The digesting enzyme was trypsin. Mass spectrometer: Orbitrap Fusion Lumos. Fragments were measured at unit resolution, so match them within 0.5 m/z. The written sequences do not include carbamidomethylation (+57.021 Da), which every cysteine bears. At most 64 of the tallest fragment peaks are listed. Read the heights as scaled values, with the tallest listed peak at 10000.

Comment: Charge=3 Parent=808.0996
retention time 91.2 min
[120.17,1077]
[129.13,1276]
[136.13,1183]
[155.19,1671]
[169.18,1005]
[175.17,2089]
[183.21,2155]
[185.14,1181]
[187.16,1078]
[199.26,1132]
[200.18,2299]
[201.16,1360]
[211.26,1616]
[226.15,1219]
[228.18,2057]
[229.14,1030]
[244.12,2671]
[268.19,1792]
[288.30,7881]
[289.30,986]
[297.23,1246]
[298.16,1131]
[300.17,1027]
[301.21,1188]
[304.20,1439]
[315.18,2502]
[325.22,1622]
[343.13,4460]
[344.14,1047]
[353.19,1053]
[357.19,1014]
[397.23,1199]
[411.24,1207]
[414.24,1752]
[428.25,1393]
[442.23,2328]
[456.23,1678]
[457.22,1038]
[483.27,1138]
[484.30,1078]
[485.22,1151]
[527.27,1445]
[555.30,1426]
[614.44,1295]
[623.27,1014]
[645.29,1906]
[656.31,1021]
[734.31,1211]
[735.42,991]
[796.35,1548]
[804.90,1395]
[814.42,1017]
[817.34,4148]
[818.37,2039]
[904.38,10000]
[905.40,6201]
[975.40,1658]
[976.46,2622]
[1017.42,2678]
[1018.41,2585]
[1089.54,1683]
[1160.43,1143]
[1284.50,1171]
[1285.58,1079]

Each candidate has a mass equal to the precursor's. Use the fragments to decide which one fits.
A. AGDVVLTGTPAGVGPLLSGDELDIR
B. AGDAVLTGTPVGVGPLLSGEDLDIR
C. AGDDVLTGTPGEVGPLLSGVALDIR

Best fit: A
In terms of matched b and y ions, the counts are 16 for A, 12 for B and 5 for C.

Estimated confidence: 99%
Interpreted peaks: b2 (129.13); y1 (175.17); b3-H2O (226.15); b3 (244.12); y2 (288.30); a4 (315.18); b4-H2O (325.22); b4 (343.13); a5 (414.24); b5 (442.23); a6 (527.27); b6 (555.30); y11^2+ (614.44); y5 (645.29); b7 (656.31); y16^2+ (804.90); b9 (814.42); y7 (817.34); y7 isotope (818.37); y8 (904.38); y8 isotope (905.40); y9 (1017.42); y12 (1284.50); y12 isotope (1285.58)